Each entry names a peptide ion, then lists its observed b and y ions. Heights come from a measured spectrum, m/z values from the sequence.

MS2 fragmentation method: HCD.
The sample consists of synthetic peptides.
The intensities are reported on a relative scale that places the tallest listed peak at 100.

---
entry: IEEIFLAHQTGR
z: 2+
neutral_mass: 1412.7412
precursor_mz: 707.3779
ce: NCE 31
mz: [175.119,232.140,243.134,333.188,335.175,372.177,391.717,461.247,465.251,485.261,521.793,586.315,598.306,632.329,650.836,669.343,745.413,782.427,816.450,929.495,953.509,1042.579,1081.568,1171.622,1300.664]
intensity: [4,5,61,10,3,72,6,17,21,14,15,22,51,10,20,73,2,62,2,100,2,24,2,32,8]
annotation: ["y1","y2","b2","y3","y6^2","b3","y7^2","y4","y8^2","b4","y9^2","y10^2","y5","b5","y11^2","y6","b6","y7","b7","y8","b8","y9","b9","y10","y11"]

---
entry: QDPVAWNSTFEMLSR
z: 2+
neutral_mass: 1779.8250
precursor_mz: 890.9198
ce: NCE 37
mz: [175.119,244.093,262.151,341.146,506.276,782.387,883.434,970.466,1084.509,1270.589,1341.626,1537.747]
intensity: [100,43,15,31,13,11,17,49,93,89,85,32]
annotation: ["y1","b2","y2","b3","y4","y6","y7","y8","y9","y10","y11","y13"]

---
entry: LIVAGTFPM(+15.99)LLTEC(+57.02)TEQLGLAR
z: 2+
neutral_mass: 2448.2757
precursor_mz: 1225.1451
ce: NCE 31
mz: [175.119,227.175,246.156,326.244,397.281,416.262,454.302,529.346,555.350,657.404,702.419,786.447,874.440,887.495,947.974,1047.525,1176.568,1277.615,1390.699,1503.784,1747.872,1894.940]
intensity: [13,63,14,32,7,36,4,16,16,28,5,7,58,20,5,36,46,100,54,32,86,5]
annotation: ["y1","b2","y2","b3","b4","y4","b5","y5","b6","y6","b7","y7","y15^2","y8","y16^2","y9","y10","y11","y12","y13","y15","y16"]

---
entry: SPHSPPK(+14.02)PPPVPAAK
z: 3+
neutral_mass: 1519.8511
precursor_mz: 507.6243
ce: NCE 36
mz: [147.113,185.092,218.150,289.187,291.684,322.151,340.211,373.203,386.240,388.737,409.183,421.730,459.792,470.256,485.308,506.236,508.319,518.782,556.845,568.317,582.361,600.361,668.890,679.414,776.466,918.577,1015.630,1112.683,1135.626,1199.715]
intensity: [43,28,36,8,2,25,30,1,100,24,11,4,4,2,2,6,7,2,61,9,30,39,6,70,67,5,12,8,4,1]
annotation: ["y1","b2","y2","y3","y6^2","b3","y7^2","b7^2","y4","y8^2","b4","b8^2","y9^2","b9^2","y5","b5","y10^2","b10^2","y11^2","b11^2","y6","y12^2","y13^2","y7","y8","y9","y10","y11","b11","y12"]

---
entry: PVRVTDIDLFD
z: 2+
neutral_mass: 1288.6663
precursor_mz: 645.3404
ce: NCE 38
mz: [134.045,197.128,281.113,334.690,353.230,391.232,448.745,452.298,553.346,668.373,781.457,896.484,1009.568]
intensity: [1,6,21,11,3,1,18,1,2,28,5,100,18]
annotation: ["y1","b2","y2","b6^2","b3","b7^2","b8^2","b4","b5","b6","b7","b8","b9"]